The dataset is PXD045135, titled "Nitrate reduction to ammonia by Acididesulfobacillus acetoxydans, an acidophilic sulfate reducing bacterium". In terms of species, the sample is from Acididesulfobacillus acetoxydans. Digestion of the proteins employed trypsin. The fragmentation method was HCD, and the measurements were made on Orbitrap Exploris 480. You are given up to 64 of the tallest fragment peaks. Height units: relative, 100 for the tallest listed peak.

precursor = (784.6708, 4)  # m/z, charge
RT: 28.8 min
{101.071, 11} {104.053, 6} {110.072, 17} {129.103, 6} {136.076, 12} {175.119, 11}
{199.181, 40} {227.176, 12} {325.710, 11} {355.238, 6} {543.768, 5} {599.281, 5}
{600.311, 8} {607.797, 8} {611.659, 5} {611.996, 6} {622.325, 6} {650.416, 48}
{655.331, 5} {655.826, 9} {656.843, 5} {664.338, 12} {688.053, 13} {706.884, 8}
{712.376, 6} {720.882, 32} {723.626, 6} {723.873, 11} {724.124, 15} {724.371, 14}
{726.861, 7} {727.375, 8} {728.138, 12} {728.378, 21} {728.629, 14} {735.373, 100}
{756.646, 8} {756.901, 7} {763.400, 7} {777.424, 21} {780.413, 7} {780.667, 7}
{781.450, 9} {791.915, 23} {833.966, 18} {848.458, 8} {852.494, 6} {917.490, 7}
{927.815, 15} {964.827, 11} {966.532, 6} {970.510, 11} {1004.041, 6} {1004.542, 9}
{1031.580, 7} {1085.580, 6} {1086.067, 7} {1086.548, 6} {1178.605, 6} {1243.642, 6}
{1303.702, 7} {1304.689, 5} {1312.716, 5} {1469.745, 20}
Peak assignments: 175.119 is y1 +R, 650.416 is y5, 325.710 is y5^2, 781.450 is y6 +M, 852.494 is y7 +A, 966.532 is y8 +N, 1243.642 is y11 +GGY, 622.325 is y11^2, 1469.745 is y13 +PE, 735.373 is y13^2, 791.915 is y14^2 +I, 848.458 is y15^2 +L, 611.659 is y16^3 +H, 927.815 is y25^3, 970.510 is y26^3 +Q, 227.176 is b2 +LI, 355.238 is b3 +Q, 1303.702 is b12, 720.882 is b13^2 +H, 777.424 is b14^2 +L, 833.966 is b15^2 +I, 1004.041 is b19^2, 1085.580 is b20^2 +Y, 726.861 is y13-NH3^2, 712.376 is b13-NH3^2, 199.181 is a2, 780.413 is precursor-NH3^4, 101.071 is Q immonium, 104.053 is M immonium, 110.072 is H immonium, 136.076 is Y immonium, 611.996 is y16^3+i, 780.667 is precursor-NH3^4+i, 1004.542 is b19^2+i
Rank 1: LIQGGETKEYLAHLIPEGGYNAMPKLHR
Confidence: almost certain, 99%
PTMs: none
Formula: C141H223N39O40S
Mass error: +6.6 ppm
Share of listed intensity explained: 66%
Bond coverage: 13 of 27
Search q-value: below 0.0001
Taxon: Acididesulfobacillus acetoxydans
Observed mass: 3134.654 Da
Order not fixed by the main ion series: G4-A12, P16-E17, P24-H27